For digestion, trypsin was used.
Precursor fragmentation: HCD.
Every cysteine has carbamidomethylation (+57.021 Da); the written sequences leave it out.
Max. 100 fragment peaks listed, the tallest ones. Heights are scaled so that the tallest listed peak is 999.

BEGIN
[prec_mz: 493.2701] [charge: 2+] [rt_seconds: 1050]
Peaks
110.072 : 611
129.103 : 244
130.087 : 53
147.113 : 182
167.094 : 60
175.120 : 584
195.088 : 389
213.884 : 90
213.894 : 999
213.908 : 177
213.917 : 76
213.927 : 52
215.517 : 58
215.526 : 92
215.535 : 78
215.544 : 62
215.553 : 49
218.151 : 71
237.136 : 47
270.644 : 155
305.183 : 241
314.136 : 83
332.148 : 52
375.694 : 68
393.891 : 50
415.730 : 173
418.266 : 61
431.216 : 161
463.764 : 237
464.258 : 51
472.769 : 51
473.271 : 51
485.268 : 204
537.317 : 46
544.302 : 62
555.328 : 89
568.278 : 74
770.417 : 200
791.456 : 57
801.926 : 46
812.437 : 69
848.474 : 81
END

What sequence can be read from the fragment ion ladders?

The 2+ precursor ion, m/z 493.2701, has neutral mass 984.526 Da.

For the y series, read from the C-terminus and start from water plus a proton (19.018):
y1 147.113: +128.095 = K
y2 218.151: +71.038 = A
y3 305.183: +87.032 = S
y4 418.266: +113.083 = L/I
y5 555.328: +137.062 = H
y7 791.456: +236.128 = a gap, perhaps H + V
y8 848.474: +57.018 = G
The whole peptide (MH+) lies 137.06 above the last y ion, matching H

b-ion series, N-terminus onward, starting at 1.007 (a proton):
b2 195.088: +194.081 = a gap, perhaps G + H
b3 332.148: +137.060 = H
b4 431.216: +99.068 = V
b5 568.278: +137.062 = H

Record: peptide HGHVHLSAK, matched; mass 984.525 Da, calculated. The steps do not tell L from I, so the letters chosen there are not shown by the ladders.

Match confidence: 99%
Ion assignments:
110.072	immonium H
195.088	b2
129.103	y1-H2O
305.183	y3
147.113	y1
431.216	b4
555.328	y5
314.136	b3-H2O
848.474	y8
568.278	b5
218.151	y2
375.694	b7-H2O++
418.266	y4
167.094	a2
791.456	y7
130.087	y1-NH3
332.148	b3
237.136	HV internal
537.317	y5-H2O